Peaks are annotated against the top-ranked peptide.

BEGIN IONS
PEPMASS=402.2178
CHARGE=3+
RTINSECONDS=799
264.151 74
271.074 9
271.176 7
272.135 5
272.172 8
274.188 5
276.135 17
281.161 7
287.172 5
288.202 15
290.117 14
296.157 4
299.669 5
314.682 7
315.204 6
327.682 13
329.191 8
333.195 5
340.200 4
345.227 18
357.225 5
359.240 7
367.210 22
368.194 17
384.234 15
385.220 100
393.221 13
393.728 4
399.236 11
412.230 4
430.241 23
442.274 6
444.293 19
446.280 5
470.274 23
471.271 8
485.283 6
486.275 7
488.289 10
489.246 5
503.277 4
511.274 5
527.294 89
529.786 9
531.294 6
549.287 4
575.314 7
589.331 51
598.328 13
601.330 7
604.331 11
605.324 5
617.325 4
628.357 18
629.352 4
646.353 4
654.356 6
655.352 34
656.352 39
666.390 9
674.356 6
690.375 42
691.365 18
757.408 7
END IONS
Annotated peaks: y6 2+ = 368.194; y8 2+ = 489.246; b4 = 470.274; b5 = 598.328; b5 2+ = 299.669; b6 = 655.352; y2-H2O = 272.135; y3-H2O = 385.220; a3 = 329.191; a4 = 442.274
Peptide matches:
1. RAELQGFIDR	25%
Precursor neutral mass: 1203.632 Da

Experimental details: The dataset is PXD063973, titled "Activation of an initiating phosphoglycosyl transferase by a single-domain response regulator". The sample material stems from Myxococcus xanthus DK 1622. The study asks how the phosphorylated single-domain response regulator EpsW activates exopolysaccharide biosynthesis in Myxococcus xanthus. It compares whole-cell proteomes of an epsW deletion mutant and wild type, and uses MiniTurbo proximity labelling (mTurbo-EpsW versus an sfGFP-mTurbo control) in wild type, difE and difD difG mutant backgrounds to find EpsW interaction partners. Digested with trypsin. Acquisition: HCD on Orbitrap Exploris 480.